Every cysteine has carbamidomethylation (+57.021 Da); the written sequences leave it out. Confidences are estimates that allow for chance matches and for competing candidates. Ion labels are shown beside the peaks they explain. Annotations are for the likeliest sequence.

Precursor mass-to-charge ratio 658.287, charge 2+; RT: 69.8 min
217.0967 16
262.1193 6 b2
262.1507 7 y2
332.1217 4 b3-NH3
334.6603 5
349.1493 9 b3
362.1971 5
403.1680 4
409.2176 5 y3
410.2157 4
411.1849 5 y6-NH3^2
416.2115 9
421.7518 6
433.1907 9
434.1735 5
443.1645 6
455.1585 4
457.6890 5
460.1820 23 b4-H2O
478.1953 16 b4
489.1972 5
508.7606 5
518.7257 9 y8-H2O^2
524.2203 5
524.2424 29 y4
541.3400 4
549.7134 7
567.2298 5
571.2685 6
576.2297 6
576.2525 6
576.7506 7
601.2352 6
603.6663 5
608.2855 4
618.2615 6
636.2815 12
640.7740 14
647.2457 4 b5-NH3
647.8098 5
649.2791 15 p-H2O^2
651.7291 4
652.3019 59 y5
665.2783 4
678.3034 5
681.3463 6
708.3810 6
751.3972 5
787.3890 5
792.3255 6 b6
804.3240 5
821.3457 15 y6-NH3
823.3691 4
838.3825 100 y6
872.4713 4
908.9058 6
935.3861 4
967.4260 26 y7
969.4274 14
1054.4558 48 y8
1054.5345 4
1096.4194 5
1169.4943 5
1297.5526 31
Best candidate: FNSEWQDFSR, probability 0.99
Mods: none; Formula: C59H78N16O19; Monoisotopic mass: 1314.5629 Da; Explained intensity: 56%; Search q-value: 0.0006; Measured neutral mass: 1314.559 Da; Peptide ends: one end was not made by the enzyme

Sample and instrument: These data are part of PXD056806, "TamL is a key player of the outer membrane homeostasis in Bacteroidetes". Sample species: Flavobacterium johnsoniae. Digestion was done with trypsin. Instrument used: timsTOF Pro.